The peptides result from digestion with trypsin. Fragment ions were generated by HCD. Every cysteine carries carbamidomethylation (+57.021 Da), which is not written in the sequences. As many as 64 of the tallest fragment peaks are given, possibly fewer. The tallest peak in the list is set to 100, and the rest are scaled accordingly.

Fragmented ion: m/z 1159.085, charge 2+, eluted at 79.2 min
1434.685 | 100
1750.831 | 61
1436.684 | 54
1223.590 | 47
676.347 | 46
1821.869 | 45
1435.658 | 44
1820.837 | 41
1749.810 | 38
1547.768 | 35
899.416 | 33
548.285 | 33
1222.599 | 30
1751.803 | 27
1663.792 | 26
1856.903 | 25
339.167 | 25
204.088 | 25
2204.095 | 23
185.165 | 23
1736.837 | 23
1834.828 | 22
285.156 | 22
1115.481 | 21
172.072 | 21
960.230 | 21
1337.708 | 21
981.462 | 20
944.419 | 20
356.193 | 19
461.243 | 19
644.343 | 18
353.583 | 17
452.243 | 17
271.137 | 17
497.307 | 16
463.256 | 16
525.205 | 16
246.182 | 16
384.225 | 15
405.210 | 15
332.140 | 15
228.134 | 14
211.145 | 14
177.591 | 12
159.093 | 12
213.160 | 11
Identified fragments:
246.182: y(2)
548.285: y(5)
676.347: y(6)
1434.685: y(13)
1547.768: y(14)
1749.810: y(16)
1820.837: y(17)
2204.095: y(21)
213.160: b(2)
384.225: b(4)
497.307: b(5)
185.165: a(2)
228.134: int(LGG)
285.156: int(GNL)
356.193: int(IQN)
Potential peptides:
* LVGNLASDLGGCLEEIQNGMVK [probable, 90%]
Elemental formula: C97H165N27O34S2
Theoretical neutral mass: 2316.1454 Da
Matched intensity: 36%
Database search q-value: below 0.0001
Residues the ladder does not order: G3-N4, S7-D8, G10-I16, N18-M20, V21-K22